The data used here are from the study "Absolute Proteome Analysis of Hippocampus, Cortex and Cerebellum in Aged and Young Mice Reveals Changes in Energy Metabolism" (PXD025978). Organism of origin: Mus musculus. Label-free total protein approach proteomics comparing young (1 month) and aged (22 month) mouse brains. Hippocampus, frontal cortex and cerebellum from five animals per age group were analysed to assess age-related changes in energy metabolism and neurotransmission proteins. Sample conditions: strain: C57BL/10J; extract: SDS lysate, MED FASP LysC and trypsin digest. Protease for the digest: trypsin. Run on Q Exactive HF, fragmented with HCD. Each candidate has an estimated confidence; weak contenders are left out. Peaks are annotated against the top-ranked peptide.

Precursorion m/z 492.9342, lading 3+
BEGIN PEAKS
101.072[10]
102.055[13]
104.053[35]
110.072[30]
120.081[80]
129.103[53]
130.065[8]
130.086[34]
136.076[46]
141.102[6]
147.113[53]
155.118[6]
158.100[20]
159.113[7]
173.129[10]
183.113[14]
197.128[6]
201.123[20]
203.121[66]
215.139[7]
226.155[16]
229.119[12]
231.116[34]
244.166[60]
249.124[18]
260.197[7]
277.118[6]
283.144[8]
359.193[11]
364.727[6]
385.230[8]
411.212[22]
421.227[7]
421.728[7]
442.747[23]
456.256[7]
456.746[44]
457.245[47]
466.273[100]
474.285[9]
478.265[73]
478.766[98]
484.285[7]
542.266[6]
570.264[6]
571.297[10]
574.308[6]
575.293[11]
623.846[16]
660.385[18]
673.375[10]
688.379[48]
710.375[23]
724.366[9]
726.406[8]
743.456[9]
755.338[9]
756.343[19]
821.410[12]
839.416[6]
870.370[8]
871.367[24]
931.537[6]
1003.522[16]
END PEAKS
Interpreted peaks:
147.113,y1+ +K
244.166,y2+ +P
931.537,y8+
466.273,y8++
574.308,y10++ +TD
623.846,y11++ +V
673.375,y12++ +V
231.116,b2+ +MV
129.103,y1-H2O+
130.086,y1-NH3+
226.155,y2-H2O+
203.121,a2+
575.293,int(PRYSA)
688.379,int(PRYSAL)
104.053,imm(M)
136.076,imm(Y)
Possible peptides:
1) MVVTDPRYSALPK - 0.99
Molecular formula: C66H109N17O19S
Mass error: +0.1 ppm
Explained intensity: 41%
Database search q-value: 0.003
Source protein: Pre-mRNA-processing factor 40 homolog B (Prpf40b, Q80W14)